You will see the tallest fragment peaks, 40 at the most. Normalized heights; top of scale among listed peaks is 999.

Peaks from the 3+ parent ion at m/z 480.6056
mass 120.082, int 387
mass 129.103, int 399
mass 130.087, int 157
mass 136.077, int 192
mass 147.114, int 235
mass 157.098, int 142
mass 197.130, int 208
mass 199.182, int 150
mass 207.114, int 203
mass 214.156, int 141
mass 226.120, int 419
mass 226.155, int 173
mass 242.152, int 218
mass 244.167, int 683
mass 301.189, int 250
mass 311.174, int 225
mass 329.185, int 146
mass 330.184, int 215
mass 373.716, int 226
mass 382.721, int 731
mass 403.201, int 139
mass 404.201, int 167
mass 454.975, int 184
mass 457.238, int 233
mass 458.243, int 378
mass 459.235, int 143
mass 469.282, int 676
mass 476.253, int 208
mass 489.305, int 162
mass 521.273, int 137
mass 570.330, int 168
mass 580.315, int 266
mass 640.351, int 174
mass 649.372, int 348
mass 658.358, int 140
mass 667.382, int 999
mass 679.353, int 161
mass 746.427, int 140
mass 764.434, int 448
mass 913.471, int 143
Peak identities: 120.082 is imm F, 129.103 is y1-H2O, 130.087 is y1-NH3, 147.114 is y1, 214.156 is a2, 226.120 is internal-PQ, 226.155 is y2-H2O, 242.152 is b2, 244.167 is y2, 301.189 is a3, 311.174 is b3-H2O, 329.185 is b3, 373.716 is y7-H2O²⁺, 382.721 is y7²⁺, 458.243 is b4-H2O, 469.282 is y4, 476.253 is b4, 521.273 is internal-PPTPQ, 570.330 is y5, 649.372 is y6-H2O, 658.358 is b6-H2O, 667.382 is y6, 746.427 is y7-H2O, 764.434 is y7
Call: QLSFISPPTPQPK
Estimated probability: 99%
PTMs: none | Chemical formula: C67H106N16O19 | Calculated monoisotopic mass: 1438.7820 Da

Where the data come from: Organism of origin: Homo sapiens. Proteins were subjected to digestion with trypsin. The fragments were produced by HCD.